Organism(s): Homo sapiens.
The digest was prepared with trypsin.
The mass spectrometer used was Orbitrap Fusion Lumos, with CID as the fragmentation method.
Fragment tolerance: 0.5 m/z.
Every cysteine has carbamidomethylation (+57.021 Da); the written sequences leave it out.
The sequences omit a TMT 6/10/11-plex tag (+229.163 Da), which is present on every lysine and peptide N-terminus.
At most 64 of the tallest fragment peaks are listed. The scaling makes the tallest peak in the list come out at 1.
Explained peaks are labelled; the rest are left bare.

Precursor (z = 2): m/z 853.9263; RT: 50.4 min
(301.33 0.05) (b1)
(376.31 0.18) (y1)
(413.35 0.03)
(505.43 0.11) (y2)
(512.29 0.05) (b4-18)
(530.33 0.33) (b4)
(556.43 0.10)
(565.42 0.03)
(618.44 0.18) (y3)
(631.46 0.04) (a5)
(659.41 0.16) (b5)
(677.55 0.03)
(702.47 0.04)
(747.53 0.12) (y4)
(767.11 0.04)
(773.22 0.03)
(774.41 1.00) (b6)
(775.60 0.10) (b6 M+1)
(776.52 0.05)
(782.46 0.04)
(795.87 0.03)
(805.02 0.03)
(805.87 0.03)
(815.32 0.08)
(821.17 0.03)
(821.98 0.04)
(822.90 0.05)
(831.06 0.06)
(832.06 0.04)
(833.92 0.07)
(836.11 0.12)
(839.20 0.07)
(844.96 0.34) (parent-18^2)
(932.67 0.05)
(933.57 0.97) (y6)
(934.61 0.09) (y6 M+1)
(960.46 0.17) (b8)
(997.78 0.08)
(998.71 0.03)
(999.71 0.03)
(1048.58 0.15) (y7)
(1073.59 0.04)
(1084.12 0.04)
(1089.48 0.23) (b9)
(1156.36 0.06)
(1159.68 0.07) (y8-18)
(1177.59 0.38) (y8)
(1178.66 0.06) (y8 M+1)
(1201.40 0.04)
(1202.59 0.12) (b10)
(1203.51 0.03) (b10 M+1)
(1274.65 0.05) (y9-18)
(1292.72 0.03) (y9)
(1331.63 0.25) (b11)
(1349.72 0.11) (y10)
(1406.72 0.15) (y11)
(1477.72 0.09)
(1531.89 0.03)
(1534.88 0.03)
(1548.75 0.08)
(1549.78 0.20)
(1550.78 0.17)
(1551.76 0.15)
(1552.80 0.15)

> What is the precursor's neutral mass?
The calculation (m/z − 1.00728) × 2 returns 1705.838 Da.

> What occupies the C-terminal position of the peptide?
The residue is lysine (K).

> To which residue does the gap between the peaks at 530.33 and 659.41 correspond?
The match is glutamate (E): gap 129.08, residue mass 129.04.

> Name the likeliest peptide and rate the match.
AGGDEDGEELEK (prob. 99%)

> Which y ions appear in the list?
y1, y2, y3, y4, y6, y7, y8, y9, y10 and y11.

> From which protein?
Kinesin-like protein KIF16B (KIF16B, Q96L93), residues 809 to 820.